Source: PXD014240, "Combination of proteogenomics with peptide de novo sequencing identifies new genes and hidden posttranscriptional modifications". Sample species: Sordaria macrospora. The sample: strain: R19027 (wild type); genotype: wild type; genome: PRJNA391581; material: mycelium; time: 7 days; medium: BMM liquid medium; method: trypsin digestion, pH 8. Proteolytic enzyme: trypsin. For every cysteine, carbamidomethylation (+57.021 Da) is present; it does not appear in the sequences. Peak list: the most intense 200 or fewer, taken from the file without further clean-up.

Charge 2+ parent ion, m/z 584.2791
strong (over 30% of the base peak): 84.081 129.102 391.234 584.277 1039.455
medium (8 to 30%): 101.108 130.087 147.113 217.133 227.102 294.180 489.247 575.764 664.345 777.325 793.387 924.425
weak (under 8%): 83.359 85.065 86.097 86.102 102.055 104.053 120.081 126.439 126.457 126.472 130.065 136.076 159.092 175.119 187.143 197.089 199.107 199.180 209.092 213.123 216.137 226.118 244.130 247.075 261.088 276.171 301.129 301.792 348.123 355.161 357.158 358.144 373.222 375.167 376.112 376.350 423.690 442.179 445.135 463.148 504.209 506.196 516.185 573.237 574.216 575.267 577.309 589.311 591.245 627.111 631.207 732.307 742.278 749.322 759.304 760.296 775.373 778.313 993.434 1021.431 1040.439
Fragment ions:
84.081: imm K-NH3
101.108: a1
102.055: imm E
104.053: imm M
120.081: imm F
129.102: y1-H2O
130.087: y1-NH3
147.113: y1
159.092: imm W
216.137: a2
226.118: b2-H2O
227.102: b2-NH3
244.130: b2
247.075: internal DM
261.088: internal ME
276.171: y2-H2O
294.180: y2
348.123: internal MES
357.158: b3-H2O
358.144: b3-NH3
373.222: y3-H2O
375.167: b3
391.234: y3
463.148: internal DMES
504.209: b4
573.237: b5-H2O
574.216: b5-NH3
575.267: precursor-H2O++
575.764: precursor-NH3++
577.309: y4
584.277: precursor++
591.245: b5
664.345: y5
759.304: b6-H2O
760.296: b6-NH3
775.373: y6-H2O
777.325: b6
793.387: y6
924.425: y7
1021.431: b8
1039.455: y8
Potential peptides:
1. KDMESWPFK | 99%
Modifications: none; Error: +0.5 ppm; Share of listed intensity explained: 85%; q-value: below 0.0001; Protein match: non-chaperonin molecular chaperone ATPase (SMACR_04972, A0A8S8ZGD3); Species: Sordaria macrospora; Order taken from the database: none